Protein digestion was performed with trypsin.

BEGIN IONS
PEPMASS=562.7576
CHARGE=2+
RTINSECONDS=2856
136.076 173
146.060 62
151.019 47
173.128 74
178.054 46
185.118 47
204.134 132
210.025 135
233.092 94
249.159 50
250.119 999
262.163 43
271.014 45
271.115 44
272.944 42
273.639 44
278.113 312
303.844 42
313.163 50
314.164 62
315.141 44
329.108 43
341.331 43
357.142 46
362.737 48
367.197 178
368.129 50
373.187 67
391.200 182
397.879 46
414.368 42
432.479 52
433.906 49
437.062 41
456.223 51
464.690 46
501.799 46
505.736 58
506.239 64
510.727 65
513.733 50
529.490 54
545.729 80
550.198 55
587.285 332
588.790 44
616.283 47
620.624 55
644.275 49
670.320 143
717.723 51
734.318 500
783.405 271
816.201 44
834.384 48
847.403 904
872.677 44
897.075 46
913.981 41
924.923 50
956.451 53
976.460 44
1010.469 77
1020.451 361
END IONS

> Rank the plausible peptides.
NYLM(ox)GYYGK, probability 99%

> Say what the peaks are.
250.12 is a2; 847.40 is y7; 734.32 is y6; 587.29 is y5; 278.11 is b2; 783.41 is y7-CH4SO; 391.20 is b3; 367.20 is y3; 136.08 is Y immonium; 670.32 is y6-CH4SO; 204.13 is y2; 1010.47 is y8; 373.19 is b3-H2O; 506.24 is y8++ M+1; 505.74 is y8++; 368.13 is internal M(ox)GY

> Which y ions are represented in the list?
y2, y3, y5, y6, y7 and y8.

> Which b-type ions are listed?
b2 and b3.

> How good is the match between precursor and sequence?
Calculated m/z: 562.7577; error: -0.2 ppm.

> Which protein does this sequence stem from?
Oxaloacetate decarboxylase, alpha subunit (oadA, A0A916P3C2), residues 367 to 375.